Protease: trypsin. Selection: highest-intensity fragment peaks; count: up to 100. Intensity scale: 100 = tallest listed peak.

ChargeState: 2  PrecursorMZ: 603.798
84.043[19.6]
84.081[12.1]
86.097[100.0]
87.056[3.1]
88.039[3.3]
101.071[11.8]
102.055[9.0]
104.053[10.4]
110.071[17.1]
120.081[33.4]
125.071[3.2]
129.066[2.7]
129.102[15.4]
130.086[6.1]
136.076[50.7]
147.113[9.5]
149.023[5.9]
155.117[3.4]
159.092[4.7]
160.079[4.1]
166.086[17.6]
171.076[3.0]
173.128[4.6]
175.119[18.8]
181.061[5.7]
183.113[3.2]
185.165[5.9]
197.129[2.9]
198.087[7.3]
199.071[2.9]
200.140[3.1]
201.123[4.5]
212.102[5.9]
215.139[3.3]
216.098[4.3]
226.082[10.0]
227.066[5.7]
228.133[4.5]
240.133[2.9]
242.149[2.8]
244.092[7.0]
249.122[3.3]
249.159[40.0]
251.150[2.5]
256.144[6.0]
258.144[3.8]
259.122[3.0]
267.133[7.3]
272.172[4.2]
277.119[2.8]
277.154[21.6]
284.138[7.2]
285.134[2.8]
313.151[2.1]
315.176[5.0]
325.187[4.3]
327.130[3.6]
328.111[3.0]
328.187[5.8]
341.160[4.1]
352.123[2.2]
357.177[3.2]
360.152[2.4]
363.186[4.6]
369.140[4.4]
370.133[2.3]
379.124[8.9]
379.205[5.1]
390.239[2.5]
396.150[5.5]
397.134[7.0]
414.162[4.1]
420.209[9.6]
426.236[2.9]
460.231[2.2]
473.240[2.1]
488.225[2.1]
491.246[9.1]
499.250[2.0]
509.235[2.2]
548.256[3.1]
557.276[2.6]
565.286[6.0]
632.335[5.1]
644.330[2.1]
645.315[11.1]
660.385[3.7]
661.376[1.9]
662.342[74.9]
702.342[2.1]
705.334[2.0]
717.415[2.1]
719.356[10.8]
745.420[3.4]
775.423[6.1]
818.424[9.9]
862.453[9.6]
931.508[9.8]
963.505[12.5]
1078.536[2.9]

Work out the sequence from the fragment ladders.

The 2+ precursor at m/z 603.798 corresponds to a neutral mass of 1205.581 Da.

y ions, from the C-terminus, starting at water plus a proton (19.018):
y1 175.119: +156.101 = R
y3 379.205: +204.086 = possibly F + G
y4 565.286: +186.081 = W
y5 662.342: +97.056 = P
y6 775.423: +113.081 = L/I
y7 862.453: +87.030 = S
y8 963.505: +101.052 = T
y9 1078.536: +115.031 = D
From the last y ion to the whole peptide (MH+): 128.05 = Q

The steps fix QDTSLPW<204.086>R, where a mass stands for residues that they leave open. Read L as L or I.

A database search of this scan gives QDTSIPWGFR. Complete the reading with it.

Gap 204.086 -> GF (204.090)
Whole peptide: calculated 1205.583 Da, measured 1205.581.

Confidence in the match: secure
Assignments: 86.097 imm L/I, 662.342 y5, 120.081 imm F, 84.043 imm Q-NH3, 175.119 y1, 963.505 y8, 101.071 a1, 645.315 y5-NH3, 226.082 b2-H2O, 862.453 y7, 244.092 b2, 775.423 y6, 565.286 y4, 227.066 b2-NH3, 379.205 y3, 159.092 imm W, 216.098 a2, 414.162 b4-H2O, 341.160 int PWG, 327.130 b3-H2O, 88.039 imm D, 548.256 y4-NH3, 328.111 b3-NH3, 1078.536 y9, 488.225 int PWGF